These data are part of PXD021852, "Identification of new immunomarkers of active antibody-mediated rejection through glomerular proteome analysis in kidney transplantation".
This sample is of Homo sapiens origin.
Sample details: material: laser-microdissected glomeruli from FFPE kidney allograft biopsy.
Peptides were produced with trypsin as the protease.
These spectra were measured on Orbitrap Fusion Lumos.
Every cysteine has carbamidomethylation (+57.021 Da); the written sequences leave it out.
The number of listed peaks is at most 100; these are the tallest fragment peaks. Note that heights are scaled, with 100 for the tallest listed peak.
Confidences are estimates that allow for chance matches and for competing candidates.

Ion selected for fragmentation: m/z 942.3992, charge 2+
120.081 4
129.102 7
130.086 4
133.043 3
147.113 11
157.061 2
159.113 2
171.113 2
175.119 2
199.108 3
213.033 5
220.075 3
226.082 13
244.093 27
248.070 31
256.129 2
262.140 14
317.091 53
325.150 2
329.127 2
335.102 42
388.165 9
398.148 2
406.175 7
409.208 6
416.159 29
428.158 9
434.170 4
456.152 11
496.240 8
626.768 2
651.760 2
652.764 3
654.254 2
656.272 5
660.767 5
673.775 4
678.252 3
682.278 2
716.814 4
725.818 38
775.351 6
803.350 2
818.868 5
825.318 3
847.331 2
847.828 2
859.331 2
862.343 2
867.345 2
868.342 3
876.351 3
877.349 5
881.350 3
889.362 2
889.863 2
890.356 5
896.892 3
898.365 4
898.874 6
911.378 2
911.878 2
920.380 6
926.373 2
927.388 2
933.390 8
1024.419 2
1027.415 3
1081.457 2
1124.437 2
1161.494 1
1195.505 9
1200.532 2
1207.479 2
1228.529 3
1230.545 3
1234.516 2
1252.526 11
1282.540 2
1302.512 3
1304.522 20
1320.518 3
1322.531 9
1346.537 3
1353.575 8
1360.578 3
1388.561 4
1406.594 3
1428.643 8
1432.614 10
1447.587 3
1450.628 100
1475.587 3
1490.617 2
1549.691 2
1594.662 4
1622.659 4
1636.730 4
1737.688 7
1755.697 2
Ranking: no confident match